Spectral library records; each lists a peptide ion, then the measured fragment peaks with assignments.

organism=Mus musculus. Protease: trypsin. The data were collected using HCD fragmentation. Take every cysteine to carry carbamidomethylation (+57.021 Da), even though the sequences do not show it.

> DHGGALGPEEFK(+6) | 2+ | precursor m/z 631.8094
253.093; 999 b2 | 1010.526; 389 y10 | 225.098; 338 a2 | 300.201; 274 y2 | 712.361; 264 y6 |
120.081; 262 immonium F | 135.122; 250 y1-H2O | 110.072; 248 immonium H | 153.133; 228 y1 | 236.067; 218 |
608.279; 186 b7 | 438.173; 184 b5 | 655.340; 173 y5 | 136.107; 155 y1-NH3 | 356.145; 145 internal PEE |
310.115; 143 b3 | 551.257; 138 b6 | 411.233; 117 y3-H2O | 825.445; 114 y7 | 235.083; 108 b2-H2O |
227.103; 108 internal PE | 367.136; 108 b4 | 413.166; 86 internal GPEE | 953.505; 84 y9 | 420.163; 83 b5-H2O |
429.244; 82 y3 | 102.055; 78 immonium E | 834.373; 76 b9 | 574.296; 71 y11 2+ | 292.104; 71 b3-H2O |
180.077; 69 | 963.416; 66 b10 | 284.124; 65 internal GPE | 166.061; 63 | 410.179; 60 a5 |
349.126; 59 b4-H2O | 136.087; 55 | 208.072; 55 | 614.291; 51 | 403.135; 50
Chance of being right: 0.99

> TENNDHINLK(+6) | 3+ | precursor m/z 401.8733
153.133; 999 y1 | 135.122; 919 y1-H2O | 110.072; 749 immonium H | 136.106; 557 y1-NH3 | 173.129; 534 |
203.103; 523 a2 | 140.071; 509 | 102.055; 423 immonium E | 129.103; 415 | 284.172; 322 |
155.081; 311 | 147.113; 284 | 185.092; 273 | 380.260; 265 y3 | 127.087; 256 |
136.075; 248 | 493.344; 233 y4 | 168.065; 227 | 244.166; 220 | 101.071; 216 |
200.139; 207 | 135.174; 169 | 228.134; 129 | 169.061; 127 | 409.218; 115 |
630.402; 110 y5 | 564.216; 109 | 159.076; 107 | 149.023; 106 | 201.123; 106 |
130.086; 101 | 167.082; 101 | 187.108; 99 | 284.124; 93 | 266.217; 93 y2 |
181.061; 93 | 435.230; 89 | 231.097; 86 b2 | 421.231; 85 y7-H2O 2+ | 487.259; 85 y8 2+
Chance of being right: 0.99